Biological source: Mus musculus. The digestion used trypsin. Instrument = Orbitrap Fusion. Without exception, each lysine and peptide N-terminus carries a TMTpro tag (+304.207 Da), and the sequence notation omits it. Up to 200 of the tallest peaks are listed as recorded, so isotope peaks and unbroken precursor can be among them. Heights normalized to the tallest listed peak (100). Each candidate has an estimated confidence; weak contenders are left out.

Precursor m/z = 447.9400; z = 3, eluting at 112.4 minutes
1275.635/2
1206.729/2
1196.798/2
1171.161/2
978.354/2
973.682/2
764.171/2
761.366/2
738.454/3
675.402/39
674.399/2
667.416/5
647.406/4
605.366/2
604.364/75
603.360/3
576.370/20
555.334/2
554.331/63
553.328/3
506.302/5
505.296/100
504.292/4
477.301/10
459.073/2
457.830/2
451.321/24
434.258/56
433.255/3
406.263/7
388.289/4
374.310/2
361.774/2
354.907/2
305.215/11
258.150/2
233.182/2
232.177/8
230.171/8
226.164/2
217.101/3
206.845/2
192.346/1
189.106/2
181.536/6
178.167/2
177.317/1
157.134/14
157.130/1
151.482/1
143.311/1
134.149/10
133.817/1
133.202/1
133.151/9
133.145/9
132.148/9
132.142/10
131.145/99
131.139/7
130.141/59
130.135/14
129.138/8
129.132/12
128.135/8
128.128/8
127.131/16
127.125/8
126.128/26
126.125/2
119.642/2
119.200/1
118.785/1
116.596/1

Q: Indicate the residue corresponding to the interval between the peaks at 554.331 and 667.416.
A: Gap 113.085: leucine or isoleucine (L/I), residue mass 113.084.

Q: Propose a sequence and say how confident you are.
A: {"EAVAICK": "confident"}

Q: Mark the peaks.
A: 451.321 = y1; 226.164 = y1^2; 554.331 = y2; 667.416 = y3; 738.454 = y4; 434.258 = b1; 505.296 = b2; 604.364 = b3; 675.402 = b4; 406.263 = a1; 477.301 = a2; 576.370 = a3; 647.406 = a4; 189.106 = internal-IC-CO; 217.101 = internal-IC; 305.215 = intact tag; 126.125 = tag reporter; 126.128 = tag reporter; 127.125 = tag reporter; 127.131 = tag reporter; 128.128 = tag reporter; 128.135 = tag reporter; 129.132 = tag reporter; 129.138 = tag reporter; 130.135 = tag reporter; 130.141 = tag reporter; 131.139 = tag reporter; 131.145 = tag reporter; 132.142 = tag reporter; 132.148 = tag reporter; 133.145 = tag reporter; 133.151 = tag reporter; 134.149 = tag reporter; 506.302 = b2 isotope; 555.334 = y2 isotope; 605.366 = b3 isotope

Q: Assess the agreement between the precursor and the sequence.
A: Computed m/z 447.9400, giving -0.1 ppm error.

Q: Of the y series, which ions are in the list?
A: y1, y2, y3 and y4.

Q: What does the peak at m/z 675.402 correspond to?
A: The identity of the m/z 675.402 peak is b4: the first 4 residues (EAVA), charge 1+.